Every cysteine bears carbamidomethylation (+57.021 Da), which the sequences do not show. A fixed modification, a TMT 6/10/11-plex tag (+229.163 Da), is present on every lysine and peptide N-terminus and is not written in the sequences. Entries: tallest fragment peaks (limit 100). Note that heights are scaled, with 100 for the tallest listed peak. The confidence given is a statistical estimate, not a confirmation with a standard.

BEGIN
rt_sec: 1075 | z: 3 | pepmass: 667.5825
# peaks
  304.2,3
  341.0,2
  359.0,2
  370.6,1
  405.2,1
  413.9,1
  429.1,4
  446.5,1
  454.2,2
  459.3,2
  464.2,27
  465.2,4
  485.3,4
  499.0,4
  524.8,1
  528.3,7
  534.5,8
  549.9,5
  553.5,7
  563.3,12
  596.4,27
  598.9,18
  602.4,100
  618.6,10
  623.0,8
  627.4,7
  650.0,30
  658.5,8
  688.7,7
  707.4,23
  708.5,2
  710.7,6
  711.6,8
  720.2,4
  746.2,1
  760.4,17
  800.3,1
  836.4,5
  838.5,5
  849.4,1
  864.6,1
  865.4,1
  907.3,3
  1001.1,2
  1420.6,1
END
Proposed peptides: {"ASAS(ph)PDS(ph)CEGSVCER": "very strong"}
Modifications: phosphorylation on S4 and phosphorylation on S7 | Calculated monoisotopic mass: 1999.7257 Da | Precursor mass error: -0.0 ppm | Intensity explained: 39% | Backbone bonds with an ion: 8 of 14 | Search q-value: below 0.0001 | Protein: Zinc finger protein Gfi-1 (GFI1, Q99684) | Residues: 68-82 | Organism: Homo sapiens | Order not fixed by the main ion series: A1-A3, S4-D6, G10-S11, E14-R15
Peak assignments: 304.2 y(2)+, 459.3 b(3)+, 464.2 y(3)+, 465.2 y(3)+ M+1, 499.0 y(8)++, 528.3 b(4)-H3PO4+, 534.5 b(8)-H3PO4++, 563.3 y(4)+, 598.9 b(9)-H3PO4++, 627.4 b(10)-H3PO4++, 707.4 y(6)+, 708.5 y(6)+ M+1, 710.7 b(11)-H2O++, 760.4 b(12)-H2O++, 836.4 y(7)+, 838.5 b(6)+, 907.3 b(7)-H3PO4+

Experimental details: The biological material was derived from Homo sapiens. Sample conditions: strain: ALL-5 primary acute lymphoblastic leukemia cells; material: cells (G1 phase, elutriated); health: acute lymphoblastic leukemia; medium: Iscove's Modified Dulbecco's Medium with supplements; extract: phosphopeptide enriched (TiO2 and Fe-NTA). Proteolysis was carried out with trypsin. The mass spectrometer was Orbitrap Fusion Lumos. Expect fragment mass errors of up to 0.5 m/z.